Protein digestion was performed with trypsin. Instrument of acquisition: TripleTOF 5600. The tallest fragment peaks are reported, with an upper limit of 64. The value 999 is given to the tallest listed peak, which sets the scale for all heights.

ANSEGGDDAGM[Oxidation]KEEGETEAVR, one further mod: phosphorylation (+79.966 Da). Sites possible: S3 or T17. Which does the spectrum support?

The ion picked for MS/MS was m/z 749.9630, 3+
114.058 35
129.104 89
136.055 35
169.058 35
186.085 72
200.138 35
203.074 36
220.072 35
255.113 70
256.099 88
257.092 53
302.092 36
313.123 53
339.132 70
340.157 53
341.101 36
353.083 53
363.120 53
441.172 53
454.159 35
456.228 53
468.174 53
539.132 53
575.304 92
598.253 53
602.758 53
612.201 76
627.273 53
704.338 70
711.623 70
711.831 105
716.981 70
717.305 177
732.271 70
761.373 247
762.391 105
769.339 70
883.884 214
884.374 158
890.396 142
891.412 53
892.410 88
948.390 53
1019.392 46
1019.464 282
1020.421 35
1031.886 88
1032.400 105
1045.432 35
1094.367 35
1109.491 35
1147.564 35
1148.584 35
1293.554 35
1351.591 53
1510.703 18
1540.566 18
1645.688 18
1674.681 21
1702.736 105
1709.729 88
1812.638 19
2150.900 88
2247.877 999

Ion evidence (y7 at 761.373, y17^2 at 883.884 and y9 at 1019.464) fits S3, not T17. So it is S3: ANS[Phospho]EGGDDAGM[Oxidation]KEEGETEAVR.

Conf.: firm
Peak assignments: 575.304 y5, 761.373 y7, 1019.464 y9, 1147.564 y10, 1351.591 y12, 711.831 y13^2, 769.339 y14^2, 1709.729 y16, 883.884 y17^2, 948.390 y18^2, 1031.886 y19^2, 186.085 b2, 353.083 b3, 1702.736 y17-64, 169.058 b2-17, 255.113 b3-98, 441.172 b5-98, 717.305 precursor-98^3